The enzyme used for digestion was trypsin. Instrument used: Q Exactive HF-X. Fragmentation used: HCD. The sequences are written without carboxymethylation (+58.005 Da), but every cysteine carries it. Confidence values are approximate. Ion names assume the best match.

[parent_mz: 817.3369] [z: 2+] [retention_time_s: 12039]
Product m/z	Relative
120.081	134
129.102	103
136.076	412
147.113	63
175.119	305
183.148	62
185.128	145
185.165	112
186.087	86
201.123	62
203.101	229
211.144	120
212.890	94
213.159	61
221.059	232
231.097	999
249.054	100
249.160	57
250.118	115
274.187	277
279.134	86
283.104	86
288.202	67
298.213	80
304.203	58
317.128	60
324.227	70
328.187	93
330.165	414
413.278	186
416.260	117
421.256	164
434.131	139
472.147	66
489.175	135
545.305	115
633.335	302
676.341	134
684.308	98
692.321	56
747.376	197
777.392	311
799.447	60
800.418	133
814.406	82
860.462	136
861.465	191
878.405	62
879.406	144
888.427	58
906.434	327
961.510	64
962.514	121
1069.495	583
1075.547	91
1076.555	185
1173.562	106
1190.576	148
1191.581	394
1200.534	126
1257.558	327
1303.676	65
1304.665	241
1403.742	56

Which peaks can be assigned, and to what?
175.12 is y1 +R | 288.20 is y2 +L | 416.26 is y3 +Q | 545.31 is y4 +E | 676.34 is y5 +M | 777.39 is y6 +T | 906.43 is y7 +E | 1069.50 is y8 +Y | 1200.53 is y9 +M | 1257.56 is y10 +G | 249.05 is b2 +SC | 434.13 is b4 +QG | 888.43 is y7-H2O | 684.31 is y11-H2O²⁺ | 221.06 is a2 | 317.13 is int. QGM | 136.08 is Imm-Y

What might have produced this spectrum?
SCQGMYETMEQLR
Certainty: 99%